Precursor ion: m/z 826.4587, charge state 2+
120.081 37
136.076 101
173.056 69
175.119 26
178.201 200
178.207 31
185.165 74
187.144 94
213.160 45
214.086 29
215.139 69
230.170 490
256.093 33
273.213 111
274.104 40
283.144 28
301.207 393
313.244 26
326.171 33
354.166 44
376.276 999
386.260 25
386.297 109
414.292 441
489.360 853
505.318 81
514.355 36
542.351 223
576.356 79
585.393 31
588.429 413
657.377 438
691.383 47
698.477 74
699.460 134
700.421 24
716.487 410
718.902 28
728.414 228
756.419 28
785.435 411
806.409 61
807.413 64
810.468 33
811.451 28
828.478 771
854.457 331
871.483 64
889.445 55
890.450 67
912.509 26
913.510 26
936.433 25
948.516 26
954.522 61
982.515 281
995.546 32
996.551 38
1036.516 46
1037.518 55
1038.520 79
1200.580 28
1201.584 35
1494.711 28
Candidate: [TMT6plex]-AIQDAGC[Trioxidation]QVLK[TMT6plex]
Conf.: 90%
Elemental formula: C64[13C]8H124N16[15N]2O23S
Precursor mass error: +0.7 ppm
Cleavages seen: 10 of 10
Source protein: Indolethylamine N-methyltransferase (Inmt, P40936)
Residues: 225-235
Order not shown by the fragments: none
Peak identities:
| m/z | ion |
|---|---|
| 185.165 | internal VL-CO |
| 213.160 | internal VL |
| 230.170 | intact tag |
| 273.213 | a1 |
| 301.207 | b1 |
| 376.276 | y1 |
| 386.297 | a2 |
| 414.292 | b2 |
| 489.360 | y2 |
| 514.355 | a3 |
| 542.351 | b3 |
| 588.429 | y3 |
| 657.377 | b4 |
| 698.477 | y4-H2O |
| 699.460 | y4-NH3 |
| 700.421 | a5 |
| 716.487 | y4 |
| 728.414 | b5 |
| 785.435 | b6 |
| 936.433 | b7 |
| 995.546 | y7 |
| 996.551 | y7 iso1 |

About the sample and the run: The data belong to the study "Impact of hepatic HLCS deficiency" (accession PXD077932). This one is from Mus musculus. Sample conditions: run type: fraction series; material: liver; genotype: Hlcs floxed; time: 24 h fasted; tmt mix: eGFP-injected control and iCre-injected Hlcs liver knockout; fraction: 3. The digesting enzyme was trypsin. The spectra come from Orbitrap Fusion Lumos, and fragmentation was by HCD.